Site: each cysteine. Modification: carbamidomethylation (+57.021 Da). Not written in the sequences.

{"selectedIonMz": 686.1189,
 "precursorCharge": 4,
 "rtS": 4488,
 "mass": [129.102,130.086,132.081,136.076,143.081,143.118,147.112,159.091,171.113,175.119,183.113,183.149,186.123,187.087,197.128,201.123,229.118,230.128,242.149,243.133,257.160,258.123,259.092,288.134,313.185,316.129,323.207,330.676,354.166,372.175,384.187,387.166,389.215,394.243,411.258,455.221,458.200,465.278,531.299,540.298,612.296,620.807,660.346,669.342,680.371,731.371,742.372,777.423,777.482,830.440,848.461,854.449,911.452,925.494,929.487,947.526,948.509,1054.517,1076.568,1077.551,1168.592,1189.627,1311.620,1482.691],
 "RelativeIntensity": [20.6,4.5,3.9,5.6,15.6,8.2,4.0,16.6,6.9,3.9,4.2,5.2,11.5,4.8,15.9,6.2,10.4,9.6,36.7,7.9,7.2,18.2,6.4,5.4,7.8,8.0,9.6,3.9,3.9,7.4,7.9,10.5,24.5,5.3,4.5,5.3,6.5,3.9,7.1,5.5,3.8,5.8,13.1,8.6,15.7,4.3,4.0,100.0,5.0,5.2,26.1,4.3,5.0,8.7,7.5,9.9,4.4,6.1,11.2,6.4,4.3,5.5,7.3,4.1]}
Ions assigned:
- y_3, 384.187
- y_4, 455.221
- y_6, 680.371
- y_7, 777.423
- y_7++, 389.215
- y_8, 848.461
- y_9, 947.526
- y_10, 1076.568
- y_17++, 929.487
- b_2, 143.081
- b_3, 242.149
- b_4, 313.185
- y_2-H2O, 229.118
- y_8-H2O, 830.440
- int AV-CO, 143.118
- int AV, 171.113
- int LS-H2O, 183.113
- int GK, 186.123
- int LS, 201.123
- int AW-CO, 230.128
- int IE, 243.133
- int AGK, 257.160
- int AW, 258.123
- int EE, 259.092
- int WE-CO, 288.134
- int WE, 316.129
- int PPK, 323.207
- int IEE-H2O, 354.166
- int IEE, 372.175
- int AWE, 387.166
- int APPK, 394.243
- int PLSI, 411.258
- int AWEA, 458.200
- int PPKAH, 531.299
- int PLSIE, 540.298
- int PPKAHE, 660.346
- int PLSIEE, 669.342
- W immonium, 159.091
Potential peptides:
1. AAVAWEAGKPLSIEEIEVAPPKAHEV (probable)
Calculated monoisotopic mass: 2740.4436 Da
Mass error: +1.1 ppm
Intensity explained: 76%
Cleavages seen: 11 of 25
Measured neutral mass: 2740.446 Da
Order not shown by the fragments: W5-K9, P10-I16, P21-K22, H24-V26

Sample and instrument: Organism: Homo sapiens. Method used for fragmentation: HCD.